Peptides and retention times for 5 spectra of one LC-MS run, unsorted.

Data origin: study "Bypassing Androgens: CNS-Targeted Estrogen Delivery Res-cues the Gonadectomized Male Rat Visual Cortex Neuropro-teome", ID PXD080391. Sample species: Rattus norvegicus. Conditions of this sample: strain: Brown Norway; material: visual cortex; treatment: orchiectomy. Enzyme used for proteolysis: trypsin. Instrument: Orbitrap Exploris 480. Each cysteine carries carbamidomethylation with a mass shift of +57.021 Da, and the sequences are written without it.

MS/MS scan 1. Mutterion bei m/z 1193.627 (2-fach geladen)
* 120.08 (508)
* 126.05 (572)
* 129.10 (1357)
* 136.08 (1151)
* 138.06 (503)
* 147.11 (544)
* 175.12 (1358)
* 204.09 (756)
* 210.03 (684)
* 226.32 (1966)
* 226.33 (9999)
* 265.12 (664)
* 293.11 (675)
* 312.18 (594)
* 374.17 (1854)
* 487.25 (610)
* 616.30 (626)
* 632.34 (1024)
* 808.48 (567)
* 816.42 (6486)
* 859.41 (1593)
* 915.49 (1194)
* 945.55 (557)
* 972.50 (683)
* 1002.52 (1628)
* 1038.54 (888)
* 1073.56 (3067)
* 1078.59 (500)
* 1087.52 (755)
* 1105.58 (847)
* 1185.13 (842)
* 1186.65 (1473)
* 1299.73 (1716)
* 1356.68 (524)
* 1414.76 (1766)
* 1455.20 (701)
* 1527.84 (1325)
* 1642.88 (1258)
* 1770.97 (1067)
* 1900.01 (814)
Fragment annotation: 175.12 y1, 632.34 y6, 816.42 y8, 915.49 y9, 1002.52 y10, 1073.56 y11, 1186.65 y12, 1299.73 y13, 1414.76 y14, 1527.84 y15, 1642.88 y16, 1770.97 y17, 1900.01 y18, 374.17 b4, 487.25 b5, 616.30 b6, 859.41 b8, 972.50 b9, 1087.52 b10, 1185.13 p-NH3++
Interpretation: TSNALEKDLDLLASVPSPSSVSR
Confidence: very high
Alternatives: none close
RT (min): 84.3

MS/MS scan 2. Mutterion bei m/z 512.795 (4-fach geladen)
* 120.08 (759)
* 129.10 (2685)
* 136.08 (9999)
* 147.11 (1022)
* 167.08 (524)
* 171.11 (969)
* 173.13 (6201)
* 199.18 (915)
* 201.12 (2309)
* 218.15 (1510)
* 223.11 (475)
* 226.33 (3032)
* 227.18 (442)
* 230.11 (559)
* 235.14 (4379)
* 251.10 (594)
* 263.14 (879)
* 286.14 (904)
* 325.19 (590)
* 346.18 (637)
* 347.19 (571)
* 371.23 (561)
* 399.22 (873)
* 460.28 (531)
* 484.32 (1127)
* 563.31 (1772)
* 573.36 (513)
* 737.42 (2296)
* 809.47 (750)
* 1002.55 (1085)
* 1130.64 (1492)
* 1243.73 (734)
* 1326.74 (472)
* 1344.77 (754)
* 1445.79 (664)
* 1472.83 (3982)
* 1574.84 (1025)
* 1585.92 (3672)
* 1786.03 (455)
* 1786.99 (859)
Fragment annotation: 147.11 y1, 218.15 y2, 347.19 y3, 460.28 y4, 573.36 y5, 1002.55 y9, 1130.64 y10, 1243.73 y11, 1344.77 y12, 1472.83 y14, 1585.92 y15, 1786.03 y17, 263.14 b2, 129.10 y1-H2O, 201.12 y2-NH3, 371.23 y7-NH3++, 235.14 a2, 171.11 internal-LG, 199.18 internal-IL-CO, 223.11 internal-YS-CO, 227.18 internal-IL, 230.11 internal-GAT, 251.10 internal-YS, 136.08 immonium Y
Interpretation: VYSILGATLKDEGKLLEAK
Confidence: very high
Alternatives: none close
RT (min): 71.9

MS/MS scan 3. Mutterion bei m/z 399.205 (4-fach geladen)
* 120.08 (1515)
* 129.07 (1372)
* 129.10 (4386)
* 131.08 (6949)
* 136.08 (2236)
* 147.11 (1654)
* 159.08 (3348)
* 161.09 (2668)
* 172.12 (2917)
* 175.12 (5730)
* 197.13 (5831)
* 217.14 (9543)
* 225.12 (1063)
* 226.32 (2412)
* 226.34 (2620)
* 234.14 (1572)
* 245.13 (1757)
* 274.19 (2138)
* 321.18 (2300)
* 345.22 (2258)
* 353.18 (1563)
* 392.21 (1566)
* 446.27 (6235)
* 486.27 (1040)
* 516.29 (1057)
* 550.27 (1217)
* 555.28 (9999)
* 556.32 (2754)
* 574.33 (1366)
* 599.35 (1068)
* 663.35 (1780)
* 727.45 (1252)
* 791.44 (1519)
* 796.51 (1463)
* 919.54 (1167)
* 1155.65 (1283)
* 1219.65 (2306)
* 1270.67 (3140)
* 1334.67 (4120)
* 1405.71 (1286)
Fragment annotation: 175.12 y1, 274.19 y2, 550.27 y4, 663.35 y5, 791.44 y6, 919.54 y7, 1219.65 y10, 1334.67 y11, 1405.71 y12, 486.27 y4-CH4SO, 599.35 y5-CH4SO, 727.45 y6-CH4SO, 1155.65 y10-CH4SO, 1270.67 y11-CH4SO, 161.09 a2
Interpretation: TSADGNEKKIEM[Oxidation]VR
Confidence: high
Alternatives: none close
RT (min): 22.1

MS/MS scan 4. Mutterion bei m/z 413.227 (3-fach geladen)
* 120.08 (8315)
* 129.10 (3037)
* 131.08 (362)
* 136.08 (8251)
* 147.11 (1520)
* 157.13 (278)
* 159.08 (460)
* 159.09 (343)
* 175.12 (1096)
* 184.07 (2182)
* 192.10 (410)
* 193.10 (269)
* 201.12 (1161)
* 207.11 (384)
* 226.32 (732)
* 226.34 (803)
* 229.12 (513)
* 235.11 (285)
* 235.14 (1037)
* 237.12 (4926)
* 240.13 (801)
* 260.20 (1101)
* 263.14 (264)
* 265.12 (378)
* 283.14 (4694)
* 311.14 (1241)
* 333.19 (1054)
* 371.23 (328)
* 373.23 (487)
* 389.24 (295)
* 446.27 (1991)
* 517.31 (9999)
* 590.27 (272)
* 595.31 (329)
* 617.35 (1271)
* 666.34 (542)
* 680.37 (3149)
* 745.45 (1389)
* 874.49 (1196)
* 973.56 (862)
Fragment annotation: 147.11 y1, 260.20 y2, 389.24 y3, 617.35 y5, 745.45 y6, 373.23 y6++, 874.49 y7, 973.56 y8, 265.12 b2, 129.10 y1-H2O, 371.23 y3-H2O, 237.12 a2, 136.08 immonium Y
Interpretation: TYVEKVEELK
Confidence: very high
Alternatives: none close
Probable second peptide in the scan: FYALSAR [z=2] - 175.12 y1, 311.14 b2, 333.19 y3, 446.27 y4, 517.31 y5, 680.37 y6
RT (min): 41.0

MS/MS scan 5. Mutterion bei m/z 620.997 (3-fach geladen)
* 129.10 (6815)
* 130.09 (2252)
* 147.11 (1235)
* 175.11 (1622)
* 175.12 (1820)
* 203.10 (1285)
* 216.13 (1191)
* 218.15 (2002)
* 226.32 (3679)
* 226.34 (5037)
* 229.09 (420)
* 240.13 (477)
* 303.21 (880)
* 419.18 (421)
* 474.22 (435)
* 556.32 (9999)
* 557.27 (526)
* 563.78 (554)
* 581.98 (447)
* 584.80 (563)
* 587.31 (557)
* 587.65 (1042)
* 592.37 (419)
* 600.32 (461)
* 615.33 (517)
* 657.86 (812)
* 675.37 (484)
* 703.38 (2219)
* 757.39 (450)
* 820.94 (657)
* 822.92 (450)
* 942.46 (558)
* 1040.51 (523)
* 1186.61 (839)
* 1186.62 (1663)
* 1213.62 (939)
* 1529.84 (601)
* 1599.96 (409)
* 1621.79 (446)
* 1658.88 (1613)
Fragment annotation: 147.11 y1, 218.15 y2, 703.38 y6, 1186.61 y10, 657.86 y11++, 1529.84 y13, 1658.88 y14, 587.31 y15+++, 203.10 b2, 419.18 b4, 675.37 b6, 129.10 y1-H2O, 130.09 y1-NH3, 584.80 y10-H2O++, 820.94 y14-H2O++, 175.11 a2, 557.27 internal-PKMEA, 587.65 y15+++ isotope
Interpretation: TTESKKPEEKPKMEAK
Confidence: very high
Alternatives: none close
RT (min): 8.0